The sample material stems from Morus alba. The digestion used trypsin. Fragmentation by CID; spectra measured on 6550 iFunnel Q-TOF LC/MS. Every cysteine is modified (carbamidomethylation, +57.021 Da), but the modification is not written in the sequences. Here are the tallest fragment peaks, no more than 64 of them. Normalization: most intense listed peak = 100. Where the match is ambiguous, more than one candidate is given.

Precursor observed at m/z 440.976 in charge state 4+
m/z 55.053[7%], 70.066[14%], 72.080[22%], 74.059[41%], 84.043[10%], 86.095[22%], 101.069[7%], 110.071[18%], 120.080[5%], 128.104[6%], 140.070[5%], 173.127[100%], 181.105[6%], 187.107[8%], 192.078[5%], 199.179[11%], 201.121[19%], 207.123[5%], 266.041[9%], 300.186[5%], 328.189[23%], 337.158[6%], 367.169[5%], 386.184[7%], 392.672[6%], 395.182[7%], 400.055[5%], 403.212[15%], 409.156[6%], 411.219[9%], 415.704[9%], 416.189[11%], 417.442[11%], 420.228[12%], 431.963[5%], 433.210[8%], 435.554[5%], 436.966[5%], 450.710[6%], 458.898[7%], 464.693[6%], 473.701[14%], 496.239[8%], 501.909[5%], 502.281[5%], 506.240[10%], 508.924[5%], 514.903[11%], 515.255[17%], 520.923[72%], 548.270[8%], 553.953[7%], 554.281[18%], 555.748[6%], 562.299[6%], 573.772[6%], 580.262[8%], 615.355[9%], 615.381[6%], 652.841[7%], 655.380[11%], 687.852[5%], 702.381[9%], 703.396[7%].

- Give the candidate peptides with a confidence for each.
  TVGEAHETPHSLVPMR
Assignment confidence: 99%

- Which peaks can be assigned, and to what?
  403.21 -> y3, 502.28 -> y4, 615.36 -> y5, 420.23 -> y7++, 687.85 -> y12++, 458.90 -> y12+++, 501.91 -> y13+++, 520.92 -> y14+++, 553.95 -> y15+++, 201.12 -> b2, 573.77 -> b11++, 386.18 -> y3-NH3, 411.22 -> y7-H2O++, 74.06 -> a1, 173.13 -> a2, 70.07 -> P immonium, 72.08 -> V immonium, 84.04 -> E-H2O immonium, 86.10 -> L/I immonium, 110.07 -> H immonium

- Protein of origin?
  Putative 12-oxophytodienoate reductase 11 (L484_014299, W9S0R4, Morus notabilis), residues 278 to 293; number of other genes with the same peptide: 1.

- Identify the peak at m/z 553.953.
  m/z 553.953 is identified as y15+++, representing the last 15 residues (VGEAHETPHSLVPMR), charge 3+.

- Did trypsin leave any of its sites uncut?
  Zero.

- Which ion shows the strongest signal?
  Assignment for m/z 173.127: a2, i.e. the first 2 residues (TV), charge 1+, minus CO.